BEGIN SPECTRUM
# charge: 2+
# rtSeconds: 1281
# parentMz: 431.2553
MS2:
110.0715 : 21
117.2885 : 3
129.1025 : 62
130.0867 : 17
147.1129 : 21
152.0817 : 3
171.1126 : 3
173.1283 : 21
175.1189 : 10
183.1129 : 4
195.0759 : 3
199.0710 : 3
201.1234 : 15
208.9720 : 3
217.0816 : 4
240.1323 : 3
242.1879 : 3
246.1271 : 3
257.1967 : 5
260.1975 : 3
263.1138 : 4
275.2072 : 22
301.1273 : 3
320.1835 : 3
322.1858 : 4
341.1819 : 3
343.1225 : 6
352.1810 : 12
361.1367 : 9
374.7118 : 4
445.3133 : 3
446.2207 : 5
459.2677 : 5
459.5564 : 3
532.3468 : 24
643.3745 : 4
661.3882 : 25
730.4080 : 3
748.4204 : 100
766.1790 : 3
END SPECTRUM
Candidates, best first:
  ISESGIKK - 99%
Chemical formula: C37H68N10O13; Calculated monoisotopic mass: 860.4967 Da; Explained intensity: 78%; Cleavages seen: 6 of 7; Source protein: Exocyst complex component 4 (EXOC4, Q96A65); Organism: Homo sapiens; Stretches of unproven order: G5-I6
Fragment annotation:
y1-H2O 129.1025
y1-NH3 130.0867
y1 147.1129
int(GI) 171.1126
a2 173.1283
b2-H2O 183.1129
int(SE-H2O) 199.0710
b2 201.1234
int(SE) 217.0816
int(IK) 242.1879
y2-H2O 257.1967
y2 275.2072
int(SESG) 361.1367
y7 2+ 374.7118
y4 445.3133
y5 532.3468
y6-H2O 643.3745
y6 661.3882
y7-H2O 730.4080
y7 748.4204

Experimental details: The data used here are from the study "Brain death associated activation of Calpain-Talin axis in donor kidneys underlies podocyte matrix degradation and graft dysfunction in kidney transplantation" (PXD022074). The sample was taken from Homo sapiens. Experimental condition: run type: fraction series; material: kidney cortex biopsy, pooled; fraction: gel slice 07. Proteolysis was carried out with trypsin. Spectrometer: Q Exactive HF.